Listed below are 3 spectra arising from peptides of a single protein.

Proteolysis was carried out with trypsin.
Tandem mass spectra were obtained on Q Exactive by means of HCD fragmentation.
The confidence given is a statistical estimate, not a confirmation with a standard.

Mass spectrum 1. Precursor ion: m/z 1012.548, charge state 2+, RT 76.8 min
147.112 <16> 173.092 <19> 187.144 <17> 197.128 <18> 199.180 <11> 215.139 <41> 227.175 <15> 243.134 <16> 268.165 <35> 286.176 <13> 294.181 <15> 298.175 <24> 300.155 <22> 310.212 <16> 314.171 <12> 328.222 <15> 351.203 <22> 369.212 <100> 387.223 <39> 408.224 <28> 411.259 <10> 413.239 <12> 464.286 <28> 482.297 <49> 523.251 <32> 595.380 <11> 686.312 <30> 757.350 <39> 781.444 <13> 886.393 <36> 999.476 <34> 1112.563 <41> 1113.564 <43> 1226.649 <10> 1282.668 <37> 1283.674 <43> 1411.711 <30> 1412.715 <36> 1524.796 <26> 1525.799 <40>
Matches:
  ATLTILEGILLEAYDNFK 99%
Interpreted peaks: y1 147.112 | b2 173.092 | internal TL-CO 187.144 | internal TL-H2O 197.128 | internal IL-CO 199.180 | internal TL 215.139 | internal IL 227.175 | internal LE 243.134 | b3-H2O 268.165 | b3 286.176 | y2 294.181 | internal LEG 300.155 | internal LTI-H2O 310.212 | internal LEA 314.171 | internal LTI 328.222 | b4-H2O 369.212 | b4 387.223 | y3 408.224 | internal ILEG 413.239 | b5-H2O 482.297 | y4 523.251 | b6-H2O 595.380 | y5 686.312 | y6 757.350 | b8-H2O 781.444 | y7 886.393 | y8 999.476 | y9 1112.563 | y9 13C 1113.564 | y11 1282.668 | y11 13C 1283.674 | y12 1411.711 | y12 13C 1412.715 | y13 1524.796 | y13 13C 1525.799

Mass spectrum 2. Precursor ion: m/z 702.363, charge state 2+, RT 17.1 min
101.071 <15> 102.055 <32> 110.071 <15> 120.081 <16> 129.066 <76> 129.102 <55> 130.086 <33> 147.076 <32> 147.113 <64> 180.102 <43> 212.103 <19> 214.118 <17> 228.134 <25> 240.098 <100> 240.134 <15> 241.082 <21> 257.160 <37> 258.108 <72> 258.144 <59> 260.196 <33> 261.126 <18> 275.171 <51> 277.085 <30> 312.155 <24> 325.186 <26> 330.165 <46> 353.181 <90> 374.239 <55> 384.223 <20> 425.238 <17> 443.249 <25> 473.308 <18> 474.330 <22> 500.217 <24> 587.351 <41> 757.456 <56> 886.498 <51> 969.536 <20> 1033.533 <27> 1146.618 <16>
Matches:
  EQLM(ox)EGINVVQK 99%
Interpreted peaks: immonium Q 101.071 | a1 102.055 | y1-H2O 129.102 | y1-NH3 130.086 | y1 147.113 | internal NV 214.118 | internal IN 228.134 | b2-H2O 240.098 | b2-NH3 241.082 | y2-H2O 257.160 | b2 258.108 | y2-NH3 258.144 | internal LM(ox) 261.126 | y2 275.171 | internal M(ox)E 277.085 | b3-H2O 353.181 | y3 374.239 | internal GINV 384.223 | y4 473.308 | b4-H2O 500.217 | y5 587.351 | y7 757.456 | y8 886.498 | y9-CH4SO 969.536 | y9 1033.533 | y10 1146.618

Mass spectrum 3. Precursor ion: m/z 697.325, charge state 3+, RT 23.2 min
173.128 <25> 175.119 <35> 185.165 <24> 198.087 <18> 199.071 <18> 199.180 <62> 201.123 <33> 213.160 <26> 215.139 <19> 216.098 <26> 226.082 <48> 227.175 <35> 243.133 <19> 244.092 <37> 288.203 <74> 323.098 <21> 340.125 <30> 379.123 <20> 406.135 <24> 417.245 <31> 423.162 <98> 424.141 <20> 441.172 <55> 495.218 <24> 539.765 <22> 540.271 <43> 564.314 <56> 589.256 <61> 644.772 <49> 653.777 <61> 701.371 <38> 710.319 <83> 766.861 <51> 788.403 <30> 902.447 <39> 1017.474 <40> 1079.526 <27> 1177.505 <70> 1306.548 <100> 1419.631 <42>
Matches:
  ENNTVIIEC(cam)DNSHFELR 99%
Interpreted peaks: internal TV-CO 173.128 | y1 175.119 | internal VI-CO 185.165 | internal II-CO 199.180 | internal TV 201.123 | internal VI 213.160 | internal IE-CO 215.139 | a2 216.098 | b2-H2O 226.082 | internal II 227.175 | internal IE 243.133 | b2 244.092 | y2 288.203 | b3-H2O 340.125 | y3 417.245 | b4-H2O 441.172 | y4 564.314 | y9++ 589.256 | y10-H2O++ 644.772 | y10++ 653.777 | y5 701.371 | y11++ 710.319 | y12++ 766.861 | y6 788.403 | y7 902.447 | y8 1017.474 | y9 1177.505 | y10 1306.548 | y11 1419.631

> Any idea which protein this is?
Beta sliding clamp (Cthe_2372, A3DHZ5, Acetivibrio thermocellus).

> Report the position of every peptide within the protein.
EQLMEGINVVQK (8-19), ATLTILEGILLEAYDNFK (25-42), ENNTVIIECDNSHFELR (91-107).

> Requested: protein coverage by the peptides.
13% coverage, from 47 of 366 residues.